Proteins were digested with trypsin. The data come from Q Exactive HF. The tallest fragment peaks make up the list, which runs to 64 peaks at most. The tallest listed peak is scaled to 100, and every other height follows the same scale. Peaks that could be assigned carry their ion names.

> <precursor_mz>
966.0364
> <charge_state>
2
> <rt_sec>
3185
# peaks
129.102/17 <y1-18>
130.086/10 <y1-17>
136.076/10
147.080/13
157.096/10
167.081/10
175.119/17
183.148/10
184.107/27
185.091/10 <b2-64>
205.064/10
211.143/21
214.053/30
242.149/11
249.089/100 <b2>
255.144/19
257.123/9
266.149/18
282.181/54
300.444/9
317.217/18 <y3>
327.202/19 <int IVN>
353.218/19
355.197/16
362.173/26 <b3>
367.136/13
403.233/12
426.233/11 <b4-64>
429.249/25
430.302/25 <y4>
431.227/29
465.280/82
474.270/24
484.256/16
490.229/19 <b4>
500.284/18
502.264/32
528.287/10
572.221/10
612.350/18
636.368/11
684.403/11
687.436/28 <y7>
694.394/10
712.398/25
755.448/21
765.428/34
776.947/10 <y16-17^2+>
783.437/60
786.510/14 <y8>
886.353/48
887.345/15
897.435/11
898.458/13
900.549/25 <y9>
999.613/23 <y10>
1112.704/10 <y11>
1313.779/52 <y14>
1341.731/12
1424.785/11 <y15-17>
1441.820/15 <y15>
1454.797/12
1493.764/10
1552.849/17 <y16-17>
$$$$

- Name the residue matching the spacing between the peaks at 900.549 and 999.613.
  The residue mass of valine (V) is 99.068, which matches the gap of 99.064.

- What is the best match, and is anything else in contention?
  1) TM(+15.99)IQQGGSIVNVGSIIGLK (very strong, 99%)